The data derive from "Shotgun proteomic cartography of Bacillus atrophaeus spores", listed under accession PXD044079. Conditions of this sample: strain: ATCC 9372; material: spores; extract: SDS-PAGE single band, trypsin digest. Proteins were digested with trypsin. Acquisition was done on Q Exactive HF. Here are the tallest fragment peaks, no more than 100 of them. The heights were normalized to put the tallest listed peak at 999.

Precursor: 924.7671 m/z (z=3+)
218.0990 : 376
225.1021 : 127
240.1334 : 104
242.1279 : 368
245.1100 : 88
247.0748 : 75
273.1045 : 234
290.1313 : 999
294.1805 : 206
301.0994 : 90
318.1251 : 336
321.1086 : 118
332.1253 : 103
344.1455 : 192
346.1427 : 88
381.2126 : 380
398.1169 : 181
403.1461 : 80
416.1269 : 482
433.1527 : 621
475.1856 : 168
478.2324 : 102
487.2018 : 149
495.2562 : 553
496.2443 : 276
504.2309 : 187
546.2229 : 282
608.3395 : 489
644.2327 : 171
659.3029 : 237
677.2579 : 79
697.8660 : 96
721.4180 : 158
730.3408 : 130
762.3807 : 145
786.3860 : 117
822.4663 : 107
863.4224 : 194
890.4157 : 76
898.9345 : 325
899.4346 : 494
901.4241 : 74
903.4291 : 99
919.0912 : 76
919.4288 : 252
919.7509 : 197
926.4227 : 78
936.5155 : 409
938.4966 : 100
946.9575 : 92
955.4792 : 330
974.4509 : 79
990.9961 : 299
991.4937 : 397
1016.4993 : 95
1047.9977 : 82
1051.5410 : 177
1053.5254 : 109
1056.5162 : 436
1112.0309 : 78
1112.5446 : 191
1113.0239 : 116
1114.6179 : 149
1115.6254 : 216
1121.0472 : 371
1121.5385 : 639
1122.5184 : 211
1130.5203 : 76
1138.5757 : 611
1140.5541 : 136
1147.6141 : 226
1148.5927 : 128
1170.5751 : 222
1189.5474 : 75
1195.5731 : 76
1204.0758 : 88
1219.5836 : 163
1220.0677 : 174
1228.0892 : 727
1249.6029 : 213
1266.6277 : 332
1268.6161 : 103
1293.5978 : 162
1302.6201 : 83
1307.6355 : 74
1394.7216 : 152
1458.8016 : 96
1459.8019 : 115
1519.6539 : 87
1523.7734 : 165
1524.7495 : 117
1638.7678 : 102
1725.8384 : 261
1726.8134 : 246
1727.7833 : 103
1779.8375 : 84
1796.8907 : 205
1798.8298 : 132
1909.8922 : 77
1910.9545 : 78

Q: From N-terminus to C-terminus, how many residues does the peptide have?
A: The peptide has 24 residues.

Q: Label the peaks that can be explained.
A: 247.0748 (MD internal), 290.1313 (a2), 294.1805 (y2), 318.1251 (b2), 332.1253 (EMA internal), 344.1455 (DVE internal), 346.1427 (MDV internal), 381.2126 (y3), 403.1461 (ASDE internal), 433.1527 (b3), 475.1856 (MDVE internal), 478.2324 (y4-NH3), 495.2562 (y4), 608.3395 (y5), 697.8660 (y12++), 721.4180 (y6), 762.3807 (y13++), 822.4663 (y7), 863.4224 (y15++), 890.4157 (y16-NH3++), 898.9345 (y16++), 899.4346 (y16++ 13C), 919.0912 (p-NH3+++), 936.5155 (y8), 946.9575 (y17-NH3++), 955.4792 (y17++), 990.9961 (y18++), 991.4937 (y18++ 13C), 1047.9977 (y19-NH3++), 1051.5410 (y9), 1056.5162 (y19++), 1112.0309 (y20-H2O++), 1112.5446 (y20-NH3++), 1121.0472 (y20++), 1121.5385 (y10-NH3), 1130.5203 (b20-H2O++), 1138.5757 (y10), 1170.5751 (y21++), 1219.5836 (y22-NH3++), 1228.0892 (y22++), 1249.6029 (y11-NH3), 1266.6277 (y11), 1293.5978 (y23++), 1394.7216 (y12), 1523.7734 (y13), 1638.7678 (y14), 1725.8384 (y15), 1779.8375 (y16-NH3), 1796.8907 (y16)

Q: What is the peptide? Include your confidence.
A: WMDVEMALASDEKQSDNTIINSFK
ID confidence: very strong, 99%

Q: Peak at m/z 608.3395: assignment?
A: The peak at m/z 608.3395 belongs to y5, i.e. the last 5 residues (INSFK), charge 1+.